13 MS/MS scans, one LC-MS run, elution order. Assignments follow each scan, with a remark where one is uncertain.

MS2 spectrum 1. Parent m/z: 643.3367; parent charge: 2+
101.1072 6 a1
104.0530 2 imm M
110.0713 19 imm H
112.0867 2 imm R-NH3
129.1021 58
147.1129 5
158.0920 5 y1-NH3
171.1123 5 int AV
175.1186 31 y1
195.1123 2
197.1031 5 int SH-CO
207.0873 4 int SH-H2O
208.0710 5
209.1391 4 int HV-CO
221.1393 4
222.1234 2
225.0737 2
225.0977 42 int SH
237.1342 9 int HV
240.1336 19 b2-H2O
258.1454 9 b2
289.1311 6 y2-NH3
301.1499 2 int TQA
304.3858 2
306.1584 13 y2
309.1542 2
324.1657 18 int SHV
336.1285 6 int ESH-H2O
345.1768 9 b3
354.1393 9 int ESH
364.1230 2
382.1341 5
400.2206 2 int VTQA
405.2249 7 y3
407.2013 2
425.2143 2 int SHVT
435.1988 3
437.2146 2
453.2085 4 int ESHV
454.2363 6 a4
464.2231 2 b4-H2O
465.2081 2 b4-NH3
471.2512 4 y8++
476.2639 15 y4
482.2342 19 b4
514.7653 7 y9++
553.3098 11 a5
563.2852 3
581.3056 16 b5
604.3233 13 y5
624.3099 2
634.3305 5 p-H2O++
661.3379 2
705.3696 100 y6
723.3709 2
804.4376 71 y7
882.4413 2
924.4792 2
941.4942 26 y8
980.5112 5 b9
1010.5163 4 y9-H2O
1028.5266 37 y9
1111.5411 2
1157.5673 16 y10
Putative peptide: KESHVTQAVMR
Probability: 0.99
PTMs: none
Intensity explained: 85%
Bonds covered: 10 of 10
Protein match: Uncharacterized protein (PCOR1329_LOCUS62334, A0ABN9VY65)

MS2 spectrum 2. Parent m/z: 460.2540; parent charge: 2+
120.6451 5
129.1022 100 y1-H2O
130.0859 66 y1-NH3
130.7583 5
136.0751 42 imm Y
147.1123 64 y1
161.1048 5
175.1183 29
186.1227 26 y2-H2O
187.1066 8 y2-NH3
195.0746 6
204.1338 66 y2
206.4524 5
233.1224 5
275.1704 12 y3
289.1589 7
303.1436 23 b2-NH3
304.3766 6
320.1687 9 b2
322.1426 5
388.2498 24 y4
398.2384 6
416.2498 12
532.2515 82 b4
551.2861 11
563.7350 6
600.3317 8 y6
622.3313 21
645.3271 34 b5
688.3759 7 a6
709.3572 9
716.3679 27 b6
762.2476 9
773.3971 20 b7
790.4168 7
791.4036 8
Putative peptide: YRPDIAGK
Probability: 0.90
PTMs: none
Intensity explained: 79%
Bonds covered: 5 of 7
Protein match: PABC domain-containing protein (PCOR1329_LOCUS47589, A0ABN9UDC9)

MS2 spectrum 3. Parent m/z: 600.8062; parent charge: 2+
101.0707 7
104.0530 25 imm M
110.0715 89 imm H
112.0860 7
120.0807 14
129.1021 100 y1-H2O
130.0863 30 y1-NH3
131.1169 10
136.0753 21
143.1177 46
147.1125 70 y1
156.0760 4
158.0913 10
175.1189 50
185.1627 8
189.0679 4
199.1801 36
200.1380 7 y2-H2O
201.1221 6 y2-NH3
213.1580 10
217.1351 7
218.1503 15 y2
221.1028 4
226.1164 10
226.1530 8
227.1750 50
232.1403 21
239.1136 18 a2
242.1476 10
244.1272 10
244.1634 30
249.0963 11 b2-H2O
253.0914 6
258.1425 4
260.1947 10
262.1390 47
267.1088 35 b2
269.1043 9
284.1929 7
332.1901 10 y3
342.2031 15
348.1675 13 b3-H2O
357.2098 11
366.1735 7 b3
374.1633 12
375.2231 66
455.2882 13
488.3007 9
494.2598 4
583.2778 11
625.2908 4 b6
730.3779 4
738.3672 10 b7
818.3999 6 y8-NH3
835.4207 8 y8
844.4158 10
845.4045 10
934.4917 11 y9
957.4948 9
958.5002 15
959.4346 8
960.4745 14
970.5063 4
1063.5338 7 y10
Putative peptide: HEVTTGLMNAK
Probability: 0.98
PTMs: none
Intensity explained: 42%
Bonds covered: 8 of 10

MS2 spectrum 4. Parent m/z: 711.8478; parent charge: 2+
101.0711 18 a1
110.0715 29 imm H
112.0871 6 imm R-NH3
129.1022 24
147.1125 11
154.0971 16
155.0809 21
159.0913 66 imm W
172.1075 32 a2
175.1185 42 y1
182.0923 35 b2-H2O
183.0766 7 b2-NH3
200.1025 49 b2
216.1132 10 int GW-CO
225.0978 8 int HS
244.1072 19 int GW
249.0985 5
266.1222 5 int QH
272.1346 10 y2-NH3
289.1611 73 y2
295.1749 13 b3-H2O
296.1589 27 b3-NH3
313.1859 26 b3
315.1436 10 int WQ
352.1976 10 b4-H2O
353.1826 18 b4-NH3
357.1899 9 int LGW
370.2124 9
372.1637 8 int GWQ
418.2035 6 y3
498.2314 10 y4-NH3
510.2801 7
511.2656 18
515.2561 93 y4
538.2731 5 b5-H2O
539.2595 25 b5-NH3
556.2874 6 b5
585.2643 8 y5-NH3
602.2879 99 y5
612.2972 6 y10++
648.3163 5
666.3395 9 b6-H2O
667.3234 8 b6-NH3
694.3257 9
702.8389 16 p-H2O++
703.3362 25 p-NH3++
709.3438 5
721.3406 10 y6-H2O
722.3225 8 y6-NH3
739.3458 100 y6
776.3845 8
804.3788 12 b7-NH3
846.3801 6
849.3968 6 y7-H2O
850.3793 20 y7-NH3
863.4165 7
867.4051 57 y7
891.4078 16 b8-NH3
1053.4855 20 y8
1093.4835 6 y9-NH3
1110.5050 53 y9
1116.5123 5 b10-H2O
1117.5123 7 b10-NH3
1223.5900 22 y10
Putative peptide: QALGWQHSPENR
Probability: 0.99
PTMs: none
Intensity explained: 89%
Bonds covered: 10 of 11
Protein match: FAD-binding PCMH-type domain-containing protein (PCOR1329_LOCUS17211, A0ABN9R364)

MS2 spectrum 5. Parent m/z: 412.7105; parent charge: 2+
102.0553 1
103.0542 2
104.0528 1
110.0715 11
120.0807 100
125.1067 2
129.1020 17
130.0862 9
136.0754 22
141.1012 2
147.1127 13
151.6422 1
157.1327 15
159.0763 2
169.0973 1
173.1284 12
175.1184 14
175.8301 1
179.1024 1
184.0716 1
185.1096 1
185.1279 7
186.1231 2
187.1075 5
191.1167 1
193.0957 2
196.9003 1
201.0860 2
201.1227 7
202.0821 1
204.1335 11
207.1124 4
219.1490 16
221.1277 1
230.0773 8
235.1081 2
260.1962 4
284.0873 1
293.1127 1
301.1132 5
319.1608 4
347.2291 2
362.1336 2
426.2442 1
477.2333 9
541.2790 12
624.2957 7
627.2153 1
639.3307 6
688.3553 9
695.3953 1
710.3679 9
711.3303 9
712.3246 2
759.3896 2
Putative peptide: unassigned

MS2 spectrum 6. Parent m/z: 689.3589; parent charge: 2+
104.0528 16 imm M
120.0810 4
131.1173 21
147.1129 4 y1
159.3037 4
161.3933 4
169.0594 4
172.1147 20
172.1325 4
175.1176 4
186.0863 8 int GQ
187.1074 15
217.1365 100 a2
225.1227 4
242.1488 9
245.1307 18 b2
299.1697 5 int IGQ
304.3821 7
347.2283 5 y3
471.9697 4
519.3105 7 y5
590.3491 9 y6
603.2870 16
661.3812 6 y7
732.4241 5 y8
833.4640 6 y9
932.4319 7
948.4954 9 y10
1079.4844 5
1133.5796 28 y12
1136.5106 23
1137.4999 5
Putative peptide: MIGQDTAAATASLK
Probability: 0.99
PTMs: none
Intensity explained: 58%
Bonds covered: 9 of 13
Protein match: Uncharacterized protein (PCOR1329_LOCUS21781, A0ABN9RLA2)

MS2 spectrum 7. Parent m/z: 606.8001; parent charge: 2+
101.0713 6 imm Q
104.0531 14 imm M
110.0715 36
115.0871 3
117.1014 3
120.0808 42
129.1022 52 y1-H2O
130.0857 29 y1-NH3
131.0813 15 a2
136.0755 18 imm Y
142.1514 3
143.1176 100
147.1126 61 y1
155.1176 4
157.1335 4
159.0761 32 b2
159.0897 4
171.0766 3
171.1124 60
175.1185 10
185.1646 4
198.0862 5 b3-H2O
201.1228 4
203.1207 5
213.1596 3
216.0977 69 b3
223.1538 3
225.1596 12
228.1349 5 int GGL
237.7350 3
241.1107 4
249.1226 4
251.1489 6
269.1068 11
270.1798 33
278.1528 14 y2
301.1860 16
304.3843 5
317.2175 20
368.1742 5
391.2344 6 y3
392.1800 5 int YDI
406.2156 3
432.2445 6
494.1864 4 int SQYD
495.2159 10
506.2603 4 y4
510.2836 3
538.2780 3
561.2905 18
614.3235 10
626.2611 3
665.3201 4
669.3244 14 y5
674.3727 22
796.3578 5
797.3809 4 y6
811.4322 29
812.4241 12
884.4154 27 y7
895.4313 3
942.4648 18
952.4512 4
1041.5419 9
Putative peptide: TGGLSQYDIMK
Probability: 0.99
PTMs: none
Intensity explained: 40%
Bonds covered: 9 of 10
Protein match: leucine--tRNA ligase (PCOR1329_LOCUS54949, A0ABN9V692)

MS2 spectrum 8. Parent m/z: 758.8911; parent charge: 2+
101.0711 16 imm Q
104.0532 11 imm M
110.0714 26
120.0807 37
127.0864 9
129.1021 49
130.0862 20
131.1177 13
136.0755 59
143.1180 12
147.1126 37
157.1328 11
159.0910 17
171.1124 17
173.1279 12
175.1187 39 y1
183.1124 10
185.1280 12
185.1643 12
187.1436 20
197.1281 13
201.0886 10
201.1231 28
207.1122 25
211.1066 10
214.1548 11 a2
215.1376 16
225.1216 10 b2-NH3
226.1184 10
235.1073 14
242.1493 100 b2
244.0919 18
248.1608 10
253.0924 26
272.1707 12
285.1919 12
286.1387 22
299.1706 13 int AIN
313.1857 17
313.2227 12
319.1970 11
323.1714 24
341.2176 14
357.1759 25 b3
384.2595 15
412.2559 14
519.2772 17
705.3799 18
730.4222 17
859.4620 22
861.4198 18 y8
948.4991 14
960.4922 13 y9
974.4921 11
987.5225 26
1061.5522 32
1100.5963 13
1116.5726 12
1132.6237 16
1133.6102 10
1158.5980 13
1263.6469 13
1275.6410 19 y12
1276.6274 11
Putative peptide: IQDVTVEMAINGAR
Probability: 0.85
PTMs: none
Intensity explained: 23%
Bonds covered: 5 of 13
Protein match: Citrate synthase (PCOR1329_LOCUS66132, A0ABN9WCP8)

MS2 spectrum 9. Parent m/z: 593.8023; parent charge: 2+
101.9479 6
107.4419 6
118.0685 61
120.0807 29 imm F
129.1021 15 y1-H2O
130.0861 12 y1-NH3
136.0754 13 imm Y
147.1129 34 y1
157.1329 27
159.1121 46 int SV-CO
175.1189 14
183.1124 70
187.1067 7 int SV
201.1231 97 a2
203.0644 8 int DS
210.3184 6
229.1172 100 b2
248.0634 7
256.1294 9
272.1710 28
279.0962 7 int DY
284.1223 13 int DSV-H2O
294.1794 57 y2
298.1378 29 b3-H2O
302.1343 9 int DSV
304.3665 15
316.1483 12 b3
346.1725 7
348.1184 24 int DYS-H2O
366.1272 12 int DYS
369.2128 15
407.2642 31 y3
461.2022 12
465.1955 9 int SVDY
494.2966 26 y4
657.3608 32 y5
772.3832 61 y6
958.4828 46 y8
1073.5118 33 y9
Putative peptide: LDSVDYSLFK
Probability: 0.99
PTMs: none
Intensity explained: 73%
Bonds covered: 9 of 9
Protein match: EIF-4F 25 kDa subunit (PCOR1329_LOCUS19298, A0ABN9RBG2)

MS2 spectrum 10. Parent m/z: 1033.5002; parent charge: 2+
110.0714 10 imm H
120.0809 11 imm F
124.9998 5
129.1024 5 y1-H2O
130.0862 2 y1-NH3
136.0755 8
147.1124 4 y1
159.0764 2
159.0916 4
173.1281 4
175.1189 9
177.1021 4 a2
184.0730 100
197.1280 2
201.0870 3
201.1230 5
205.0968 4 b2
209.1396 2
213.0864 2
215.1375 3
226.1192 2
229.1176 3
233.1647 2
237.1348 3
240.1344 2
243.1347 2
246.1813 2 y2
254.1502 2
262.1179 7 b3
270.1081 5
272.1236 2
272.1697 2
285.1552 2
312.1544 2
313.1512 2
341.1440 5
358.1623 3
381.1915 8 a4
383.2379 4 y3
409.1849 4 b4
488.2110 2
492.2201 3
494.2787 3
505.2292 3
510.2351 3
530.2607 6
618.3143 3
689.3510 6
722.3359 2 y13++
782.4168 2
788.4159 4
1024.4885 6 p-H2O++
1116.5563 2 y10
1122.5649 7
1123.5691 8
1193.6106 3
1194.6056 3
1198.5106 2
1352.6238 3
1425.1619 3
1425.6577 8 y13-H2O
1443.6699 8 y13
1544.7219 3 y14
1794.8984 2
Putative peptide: GFGFITPDDGSEDVFVHVK
Probability: 0.90
PTMs: none
Intensity explained: 27%
Bonds covered: 9 of 18
Protein match: CSD domain-containing protein (PCOR1329_LOCUS59797, A0ABN9VNU1)

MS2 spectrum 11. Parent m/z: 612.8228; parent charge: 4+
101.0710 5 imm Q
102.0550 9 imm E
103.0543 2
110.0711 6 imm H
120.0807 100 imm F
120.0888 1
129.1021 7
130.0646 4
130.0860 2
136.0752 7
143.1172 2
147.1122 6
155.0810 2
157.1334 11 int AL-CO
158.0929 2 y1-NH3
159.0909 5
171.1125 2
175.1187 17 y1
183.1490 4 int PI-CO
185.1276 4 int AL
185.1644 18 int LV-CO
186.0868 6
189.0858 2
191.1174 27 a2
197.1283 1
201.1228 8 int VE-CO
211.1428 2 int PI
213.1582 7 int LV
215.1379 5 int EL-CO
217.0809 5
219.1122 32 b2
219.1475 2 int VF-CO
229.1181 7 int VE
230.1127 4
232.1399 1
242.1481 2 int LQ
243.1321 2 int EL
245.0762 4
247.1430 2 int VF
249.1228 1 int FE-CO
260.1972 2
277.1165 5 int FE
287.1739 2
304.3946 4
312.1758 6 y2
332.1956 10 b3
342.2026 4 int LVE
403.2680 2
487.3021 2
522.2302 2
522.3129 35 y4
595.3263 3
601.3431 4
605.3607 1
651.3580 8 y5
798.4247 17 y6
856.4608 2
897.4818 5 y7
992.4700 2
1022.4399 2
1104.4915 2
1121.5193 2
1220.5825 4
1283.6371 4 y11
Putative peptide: FALVELQNLHDDGVVFEPIHR
Probability: 0.90
PTMs: none
Intensity explained: 79%
Bonds covered: 9 of 20

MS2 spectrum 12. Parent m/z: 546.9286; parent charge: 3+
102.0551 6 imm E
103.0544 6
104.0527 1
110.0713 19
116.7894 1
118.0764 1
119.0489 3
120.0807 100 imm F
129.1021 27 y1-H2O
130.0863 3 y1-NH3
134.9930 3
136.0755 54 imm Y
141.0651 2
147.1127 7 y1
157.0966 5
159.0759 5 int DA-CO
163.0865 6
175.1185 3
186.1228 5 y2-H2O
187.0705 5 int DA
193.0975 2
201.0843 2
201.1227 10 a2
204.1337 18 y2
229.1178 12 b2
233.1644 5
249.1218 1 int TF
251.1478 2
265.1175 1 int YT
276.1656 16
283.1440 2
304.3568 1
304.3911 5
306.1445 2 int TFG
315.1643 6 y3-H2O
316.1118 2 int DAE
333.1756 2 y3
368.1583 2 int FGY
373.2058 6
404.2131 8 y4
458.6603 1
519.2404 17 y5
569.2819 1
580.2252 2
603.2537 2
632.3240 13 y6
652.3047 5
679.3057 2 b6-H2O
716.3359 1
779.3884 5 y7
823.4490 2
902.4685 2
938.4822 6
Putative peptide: VEYTFGYFLDAEGK
Probability: 0.99
PTMs: none
Intensity explained: 73%
Bonds covered: 8 of 13

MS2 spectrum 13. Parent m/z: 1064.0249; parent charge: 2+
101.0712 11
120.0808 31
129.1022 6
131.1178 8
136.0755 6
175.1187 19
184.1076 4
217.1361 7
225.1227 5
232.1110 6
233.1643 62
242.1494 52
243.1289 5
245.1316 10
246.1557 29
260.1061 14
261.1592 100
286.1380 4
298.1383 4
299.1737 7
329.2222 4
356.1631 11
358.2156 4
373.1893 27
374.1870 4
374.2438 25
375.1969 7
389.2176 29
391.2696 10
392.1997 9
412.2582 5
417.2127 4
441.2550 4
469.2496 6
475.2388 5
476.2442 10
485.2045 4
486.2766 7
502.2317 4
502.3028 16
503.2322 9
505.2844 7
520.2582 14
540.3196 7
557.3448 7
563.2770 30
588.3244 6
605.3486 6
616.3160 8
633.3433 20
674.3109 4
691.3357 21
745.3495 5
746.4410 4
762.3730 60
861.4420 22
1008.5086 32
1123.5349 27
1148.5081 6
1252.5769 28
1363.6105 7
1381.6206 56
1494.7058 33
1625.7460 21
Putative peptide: no reliable match

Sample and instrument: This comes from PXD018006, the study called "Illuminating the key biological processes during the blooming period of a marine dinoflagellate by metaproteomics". The sample material stems from Prorocentrum donghaiense. Digestion: trypsin. MS/MS on Q Exactive HF, fragmentation by HCD.